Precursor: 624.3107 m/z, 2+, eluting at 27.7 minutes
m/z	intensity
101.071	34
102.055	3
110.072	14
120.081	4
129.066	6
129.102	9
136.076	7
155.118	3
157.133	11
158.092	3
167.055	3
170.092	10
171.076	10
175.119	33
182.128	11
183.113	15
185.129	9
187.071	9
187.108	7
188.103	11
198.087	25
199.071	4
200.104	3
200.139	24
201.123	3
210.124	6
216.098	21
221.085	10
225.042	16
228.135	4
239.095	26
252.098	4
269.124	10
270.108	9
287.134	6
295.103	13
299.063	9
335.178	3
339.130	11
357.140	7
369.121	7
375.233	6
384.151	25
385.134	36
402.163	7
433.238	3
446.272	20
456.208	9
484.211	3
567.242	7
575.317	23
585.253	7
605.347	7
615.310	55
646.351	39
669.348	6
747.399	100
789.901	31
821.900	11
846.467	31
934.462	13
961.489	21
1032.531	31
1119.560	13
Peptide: QSADVTAEASLR (fairly confident)
Mods: none; Theoretical neutral mass: 1246.6153 Da; Error: -6.8 ppm; Bonds covered: 10 of 11; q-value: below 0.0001; Protein match: Fido domain-containing protein (FRAAL6564, Q0RBJ7); Protein positions: 56-67; Neutral mass: 1246.607 Da; Stretches of unproven order: S10-L11
Ions assigned: 747.399 is y7; 615.310 is precursor-H2O²⁺; 646.351 is y6; 385.134 is b4-NH3; 101.071 is a1; 175.119 is y1; 1032.531 is y10; 846.467 is y8; 198.087 is b2-H2O; 384.151 is b4-H2O; 575.317 is y5; 216.098 is b2; 961.489 is y9; 446.272 is y4; 183.113 is internal VT-H2O; 1119.560 is y11; 188.103 is a2; 269.124 is b3-H2O; 270.108 is b3-NH3; 187.071 is internal AD; 585.253 is b6-NH3; 402.163 is b4; 375.233 is y3; 287.134 is b3; 199.071 is b2-NH3; 201.123 is internal VT; 158.092 is y1-NH3; 102.055 is imm E

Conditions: Sampled organism(s): Frankia alni ACN14a. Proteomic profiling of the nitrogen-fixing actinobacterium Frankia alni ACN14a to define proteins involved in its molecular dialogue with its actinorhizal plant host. Proteins were digested with trypsin. Instrument = Q Exactive.